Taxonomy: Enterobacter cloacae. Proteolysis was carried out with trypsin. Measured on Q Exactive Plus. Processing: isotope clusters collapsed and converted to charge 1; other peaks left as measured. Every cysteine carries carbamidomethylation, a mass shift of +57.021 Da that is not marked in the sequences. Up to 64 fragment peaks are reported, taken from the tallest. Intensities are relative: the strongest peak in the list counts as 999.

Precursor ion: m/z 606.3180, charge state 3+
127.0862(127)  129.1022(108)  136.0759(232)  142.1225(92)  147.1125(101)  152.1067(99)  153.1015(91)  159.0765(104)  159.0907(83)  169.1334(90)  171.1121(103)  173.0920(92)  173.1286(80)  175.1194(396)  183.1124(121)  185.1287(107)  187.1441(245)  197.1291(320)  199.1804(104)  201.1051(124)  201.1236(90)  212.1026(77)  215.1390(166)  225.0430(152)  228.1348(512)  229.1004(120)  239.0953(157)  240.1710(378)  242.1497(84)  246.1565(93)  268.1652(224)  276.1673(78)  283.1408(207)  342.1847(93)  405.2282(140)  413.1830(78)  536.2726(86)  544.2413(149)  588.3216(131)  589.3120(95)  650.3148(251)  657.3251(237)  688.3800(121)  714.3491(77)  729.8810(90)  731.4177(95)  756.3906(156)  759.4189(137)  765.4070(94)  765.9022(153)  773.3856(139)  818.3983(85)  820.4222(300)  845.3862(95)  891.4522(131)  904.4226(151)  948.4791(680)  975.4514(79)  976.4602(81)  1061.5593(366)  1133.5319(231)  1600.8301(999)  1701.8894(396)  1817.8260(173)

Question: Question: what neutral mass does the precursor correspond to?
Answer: Using (m/z − 1.00728) × 3, the mass is 1815.932 Da.

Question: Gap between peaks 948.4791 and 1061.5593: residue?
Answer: Gap of 113.0802 observed, consistent with residue mass 113.0841 for leucine or isoleucine (L/I).

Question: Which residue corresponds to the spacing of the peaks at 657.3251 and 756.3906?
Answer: Peak-to-peak difference 99.0655; matches valine (V), residue mass 99.0684.

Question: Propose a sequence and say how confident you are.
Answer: TGDAAQIVIGAGLNMVMR
Chance of being right: 99%
Competing matches: -

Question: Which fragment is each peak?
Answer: [(159.0765, "b2"), (175.1194, "y1"), (242.1497, "int. IGA"), (405.2282, "y3"), (536.2726, "y4"), (544.2413, "b6"), (650.3148, "y5"), (657.3251, "b7"), (756.3906, "b8"), (820.4222, "y7"), (891.4522, "y8"), (948.4791, "y9"), (1061.5593, "y10")]

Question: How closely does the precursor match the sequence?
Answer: The m/z should be 606.3185 in theory, so the error is -0.7 ppm.

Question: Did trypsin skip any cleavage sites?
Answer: No, none.

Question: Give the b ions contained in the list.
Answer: b2, b6, b7 and b8.

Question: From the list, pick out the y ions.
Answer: y1, y3, y4, y5, y7, y8, y9 and y10.